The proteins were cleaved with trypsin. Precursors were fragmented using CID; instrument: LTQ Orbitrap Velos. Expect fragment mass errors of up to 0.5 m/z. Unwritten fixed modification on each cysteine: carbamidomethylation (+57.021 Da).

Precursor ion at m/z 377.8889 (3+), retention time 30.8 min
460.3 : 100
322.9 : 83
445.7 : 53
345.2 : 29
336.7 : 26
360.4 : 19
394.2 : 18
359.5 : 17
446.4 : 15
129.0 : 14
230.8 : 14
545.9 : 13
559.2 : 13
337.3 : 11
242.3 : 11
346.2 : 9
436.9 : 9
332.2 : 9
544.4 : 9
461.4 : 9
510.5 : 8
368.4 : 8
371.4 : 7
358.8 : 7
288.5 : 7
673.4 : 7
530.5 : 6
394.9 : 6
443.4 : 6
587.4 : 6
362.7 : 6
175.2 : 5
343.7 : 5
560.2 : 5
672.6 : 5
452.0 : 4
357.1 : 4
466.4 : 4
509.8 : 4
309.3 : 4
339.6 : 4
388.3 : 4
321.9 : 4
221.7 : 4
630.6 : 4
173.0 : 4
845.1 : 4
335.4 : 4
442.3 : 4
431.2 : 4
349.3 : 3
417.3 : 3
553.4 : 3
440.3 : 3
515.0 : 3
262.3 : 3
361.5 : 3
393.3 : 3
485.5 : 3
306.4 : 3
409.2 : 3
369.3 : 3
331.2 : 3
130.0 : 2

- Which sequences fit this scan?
  #1 LKPYGIDGLR - 0.99

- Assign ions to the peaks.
  175.2 (y1) | 230.8 (y4++) | 242.3 (b2) | 336.7 (b6++) | 345.2 (y3) | 394.2 (b7++) | 436.9 (y8-H2O++) | 445.7 (y8++) | 460.3 (y4) | 461.4 (y4 isotope) | 509.8 (y9++) | 559.2 (b5) | 560.2 (b5 isotope) | 672.6 (b6)

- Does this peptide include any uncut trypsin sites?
  Zero missed sites.

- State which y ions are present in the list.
  y1, y3, y4, y8 and y9.

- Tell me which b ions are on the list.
  b2, b5, b6 and b7.

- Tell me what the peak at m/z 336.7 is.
  mz=336.7; ion=b6++; description=the first 6 residues (LKPYGI), charge 2+